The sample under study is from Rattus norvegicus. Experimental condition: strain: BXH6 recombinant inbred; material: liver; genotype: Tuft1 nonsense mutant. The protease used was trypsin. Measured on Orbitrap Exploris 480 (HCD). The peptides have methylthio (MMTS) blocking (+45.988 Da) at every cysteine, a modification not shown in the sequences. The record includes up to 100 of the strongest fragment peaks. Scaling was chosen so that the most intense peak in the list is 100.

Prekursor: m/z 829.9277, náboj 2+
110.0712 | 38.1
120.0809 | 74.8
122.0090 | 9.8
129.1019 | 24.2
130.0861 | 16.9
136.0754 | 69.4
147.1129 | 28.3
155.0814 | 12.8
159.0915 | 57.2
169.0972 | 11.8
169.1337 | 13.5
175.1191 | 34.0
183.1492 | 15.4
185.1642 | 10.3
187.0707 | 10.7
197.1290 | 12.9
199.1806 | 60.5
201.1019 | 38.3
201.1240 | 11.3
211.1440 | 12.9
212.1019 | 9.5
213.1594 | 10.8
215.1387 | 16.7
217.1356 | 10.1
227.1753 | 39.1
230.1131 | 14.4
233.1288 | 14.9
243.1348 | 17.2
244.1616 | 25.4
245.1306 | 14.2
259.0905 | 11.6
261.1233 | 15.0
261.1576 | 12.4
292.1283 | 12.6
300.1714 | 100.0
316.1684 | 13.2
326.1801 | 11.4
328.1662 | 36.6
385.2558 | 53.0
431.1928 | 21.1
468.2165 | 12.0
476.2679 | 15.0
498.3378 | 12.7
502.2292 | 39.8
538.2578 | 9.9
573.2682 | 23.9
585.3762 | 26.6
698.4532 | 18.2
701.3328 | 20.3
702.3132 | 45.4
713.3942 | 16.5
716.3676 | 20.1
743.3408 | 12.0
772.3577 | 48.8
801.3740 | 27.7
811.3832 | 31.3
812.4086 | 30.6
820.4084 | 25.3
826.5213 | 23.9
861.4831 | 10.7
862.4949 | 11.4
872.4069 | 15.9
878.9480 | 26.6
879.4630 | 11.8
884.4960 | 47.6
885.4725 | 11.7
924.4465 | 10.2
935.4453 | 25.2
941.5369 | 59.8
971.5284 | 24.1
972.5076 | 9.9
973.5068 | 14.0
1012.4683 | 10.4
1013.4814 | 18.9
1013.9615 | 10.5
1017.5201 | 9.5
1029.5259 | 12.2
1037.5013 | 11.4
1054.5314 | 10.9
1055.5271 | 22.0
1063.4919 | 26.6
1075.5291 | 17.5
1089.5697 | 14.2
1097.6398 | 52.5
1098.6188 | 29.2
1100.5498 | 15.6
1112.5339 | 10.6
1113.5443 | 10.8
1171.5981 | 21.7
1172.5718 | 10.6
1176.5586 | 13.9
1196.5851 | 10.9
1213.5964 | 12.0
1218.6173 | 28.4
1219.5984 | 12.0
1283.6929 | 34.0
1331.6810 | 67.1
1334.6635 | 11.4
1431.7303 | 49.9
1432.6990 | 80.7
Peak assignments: 175.1191 (y1), 385.2558 (y3), 498.3378 (y4), 585.3762 (y5), 698.4532 (y6), 826.5213 (y7), 941.5369 (y8), 1097.6398 (y10), 1283.6929 (y12), 1432.6990 (y13), 227.1753 (b2), 199.1806 (a2)
Hits: {"ILCGEGVDQLSLPLR": 0.90}
Modified residues: only the fixed ones
Elemental formula: C71H123N19O22S2
Theoretical neutral mass: 1657.8531 Da
Precursor mass error: -7.4 ppm
Explained intensity: 21%
Organism: Rattus norvegicus
Stretches of unproven order: G4-E5, G6-V7, P13-L14